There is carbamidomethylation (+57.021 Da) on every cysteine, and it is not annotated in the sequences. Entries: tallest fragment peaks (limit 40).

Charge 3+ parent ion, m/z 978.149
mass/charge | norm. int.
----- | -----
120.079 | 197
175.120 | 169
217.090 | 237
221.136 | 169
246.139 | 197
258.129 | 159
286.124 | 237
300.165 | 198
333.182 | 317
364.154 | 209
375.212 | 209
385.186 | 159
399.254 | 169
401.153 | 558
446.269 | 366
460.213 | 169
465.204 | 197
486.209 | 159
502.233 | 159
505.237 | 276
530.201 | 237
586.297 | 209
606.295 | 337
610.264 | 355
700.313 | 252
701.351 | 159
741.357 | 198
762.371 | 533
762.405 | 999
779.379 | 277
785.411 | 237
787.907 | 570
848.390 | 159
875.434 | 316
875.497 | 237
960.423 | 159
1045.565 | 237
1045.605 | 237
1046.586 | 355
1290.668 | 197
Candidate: TFDTYIGQGYVIPGMDEGLLGVCIGEK
Probability correct: 90%
Mods: only the fixed ones | Molecular formula: C131H202N30O42S2 | Calculated monoisotopic mass: 2931.4034 Da | Backbone bonds with an ion: 8 of 26 | Measured neutral mass: 2931.425 Da
Fragment matches: immonium F 120.079, internal-PGM 286.124, y3 333.182, b3 364.154, internal-PGMD 401.153, y4 446.269, b4 465.204, internal-PGMDE 530.201, y5 606.295, b5-H2O 610.264, b6 741.357, y7 762.371, y15-NH3++ 779.379, y10 1045.565

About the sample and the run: Taxon: Homo sapiens. Tryptic digest of 4 µg cell lysate injected directly on a 2 m, 100 µm i.d. monolithic silica C18 capillary column; 8 h gradient at 500 nL/min; TripleTOF 5600; UniProt search, 1% FDR. Protease for the digest: trypsin. Measured on TripleTOF 5600.